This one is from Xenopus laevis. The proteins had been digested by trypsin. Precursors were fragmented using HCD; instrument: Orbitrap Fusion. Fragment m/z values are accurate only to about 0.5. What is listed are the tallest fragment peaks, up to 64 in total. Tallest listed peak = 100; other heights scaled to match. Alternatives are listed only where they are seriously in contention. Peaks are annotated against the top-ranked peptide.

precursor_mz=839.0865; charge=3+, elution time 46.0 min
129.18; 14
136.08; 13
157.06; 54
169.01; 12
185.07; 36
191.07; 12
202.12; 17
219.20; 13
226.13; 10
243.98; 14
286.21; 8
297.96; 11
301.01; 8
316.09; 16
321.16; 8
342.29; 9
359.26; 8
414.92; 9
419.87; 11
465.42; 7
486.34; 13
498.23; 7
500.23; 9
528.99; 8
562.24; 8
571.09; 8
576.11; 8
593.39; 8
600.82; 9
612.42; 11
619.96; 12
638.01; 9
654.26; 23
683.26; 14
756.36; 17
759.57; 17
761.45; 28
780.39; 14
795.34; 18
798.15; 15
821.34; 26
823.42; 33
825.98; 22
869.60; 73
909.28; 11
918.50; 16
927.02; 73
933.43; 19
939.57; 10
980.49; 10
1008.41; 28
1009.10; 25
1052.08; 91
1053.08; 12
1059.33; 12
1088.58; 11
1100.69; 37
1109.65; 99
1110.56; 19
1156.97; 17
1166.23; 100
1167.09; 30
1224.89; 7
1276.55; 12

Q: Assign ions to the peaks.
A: imm Y 136.08, a2 or y1-H2O 157.06, b2 185.07, y5-H2O^2 321.16, b5 500.23, y11^2 654.26, y6 756.36, b14-H2O^2 759.57, y13^2 761.45, y14^2 825.98, y15^2 869.60, y16^2 927.02, y8 980.49, y17^2 1008.41, y18^2 1052.08, y19-H2O^2 1100.69, y9 or y19^2 1109.65, y20^2 1166.23

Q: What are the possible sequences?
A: AILDSYDSELTPTEHSPQLSRR 0.99

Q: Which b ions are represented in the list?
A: b2 and b5.

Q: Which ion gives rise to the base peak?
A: The peak at m/z 1166.23 is assigned to y20^2, which represents the last 20 residues (LDSYDSELTPTEHSPQLSRR), charge 2+.